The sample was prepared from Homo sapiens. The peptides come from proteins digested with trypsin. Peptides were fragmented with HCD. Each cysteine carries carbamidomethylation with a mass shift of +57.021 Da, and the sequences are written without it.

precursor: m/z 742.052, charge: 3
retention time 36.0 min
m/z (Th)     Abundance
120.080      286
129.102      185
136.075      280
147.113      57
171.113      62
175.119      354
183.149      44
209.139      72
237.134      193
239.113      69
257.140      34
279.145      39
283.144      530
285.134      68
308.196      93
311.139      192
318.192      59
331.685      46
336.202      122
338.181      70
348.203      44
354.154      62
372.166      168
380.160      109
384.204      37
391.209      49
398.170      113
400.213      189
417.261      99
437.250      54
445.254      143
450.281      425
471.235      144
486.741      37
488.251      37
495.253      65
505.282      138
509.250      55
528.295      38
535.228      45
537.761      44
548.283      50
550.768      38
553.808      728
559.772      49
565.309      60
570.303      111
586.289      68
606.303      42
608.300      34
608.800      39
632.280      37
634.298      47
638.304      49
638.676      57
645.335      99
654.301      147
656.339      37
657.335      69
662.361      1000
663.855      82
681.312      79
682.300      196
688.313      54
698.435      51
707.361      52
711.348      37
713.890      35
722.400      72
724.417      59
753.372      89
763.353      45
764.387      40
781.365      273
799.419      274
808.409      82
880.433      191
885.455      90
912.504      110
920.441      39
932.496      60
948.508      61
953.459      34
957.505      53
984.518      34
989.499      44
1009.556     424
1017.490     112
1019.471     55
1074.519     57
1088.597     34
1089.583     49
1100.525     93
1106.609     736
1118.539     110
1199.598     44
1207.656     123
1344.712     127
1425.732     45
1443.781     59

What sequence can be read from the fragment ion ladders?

Neutral precursor mass: 2223.134 Da, from m/z 742.052 at charge 3+.

We read the y series from the C-terminus, starting from water plus a proton (19.018):
y1 175.119: +156.101 = R
y3 450.281: +275.162 = a gap, perhaps F + K
y4 565.309: +115.028 = D
y5 662.361: +97.052 = P
y6 799.419: +137.058 = H
y7 912.504: +113.085 = L/I
y8 1009.556: +97.052 = P
y9 1106.609: +97.053 = P
y10 1207.656: +101.047 = T
y11 1344.712: +137.056 = H
y12 1443.781: +99.069 = V
MH+ exceeds the last y ion by 780.36, corresponding to a stretch of undetermined residues

b fragments, read from the N-terminus, starting with one proton (1.007):
b2 311.139: +310.132 = a gap, perhaps F + Y
b3 398.170: +87.031 = S
b5 682.300: +284.130 = a gap, perhaps F + H
b6 781.365: +99.065 = V
b7 880.433: +99.068 = V
b8 1017.490: +137.057 = H
b9 1118.539: +101.049 = T
b 1425.732: +307.193 = a stretch of undetermined residues

Putting the steps together: <gap 310.132>S<gap 284.130>VVHTPPLHPD<gap 275.162>R. This is not a full sequence. L stands for leucine or isoleucine, which have the same mass.

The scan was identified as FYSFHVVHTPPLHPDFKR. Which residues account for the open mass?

FY accounts for the 310.132 gap (calc. 310.132).
FH accounts for the 284.130 gap (calc. 284.127).
FK accounts for the 275.162 gap (calc. 275.163).
The whole peptide comes to 2223.138 Da, against 2223.134 measured.

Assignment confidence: 99%
Peak annotations: y5 = 662.361, y9 = 1106.609, y9(2+) = 553.808, a2 = 283.144, y3 = 450.281, y8 = 1009.556, y1 = 175.119, immonium F = 120.080, immonium Y = 136.075, y6 = 799.419, b6 = 781.365, b5 = 682.300, internal-HV = 237.134, b2 = 311.139, b7 = 880.433, y6(2+) = 400.213, internal-SFH = 372.166, a5 = 654.301, internal-SFHV = 471.235, internal-PPLH = 445.254, y8(2+) = 505.282, y11 = 1344.712, y10 = 1207.656, internal-HVV = 336.202, b3 = 398.170, b8 = 1017.490, y7 = 912.504, b9 = 1118.539, b3-H2O = 380.160, y5-NH3 = 645.335, internal-PPL = 308.196, b9-H2O = 1100.525, a6 = 753.372, y11-H2O(2+) = 663.855, y12(2+) = 722.400, internal-HV-CO = 209.139, internal-VHT = 338.181, internal-HT = 239.113, internal-PPLHPD = 657.335, internal-FH = 285.134, internal-SFH-H2O = 354.154, y16-H2O(2+) = 948.508, y4 = 565.309, y12 = 1443.781, y16(3+) = 638.676, b8(2+) = 509.250, internal-VVHT = 437.250, y16(2+) = 957.505, y4-NH3 = 548.283, y6-H2O(2+) = 391.209, b9(2+) = 559.772, y9-NH3 = 1089.583, y5(2+) = 331.685, internal-YSFH = 535.228, b6-H2O = 763.353, b12 = 1425.732, internal-PLH = 348.203, a8 = 989.499, b10(2+)+i = 608.800, b9-H2O(2+) = 550.768, internal-PDFK = 488.251, internal-FHV = 384.204, y9-H2O = 1088.597, internal-FH-CO = 257.140, b10(2+) = 608.300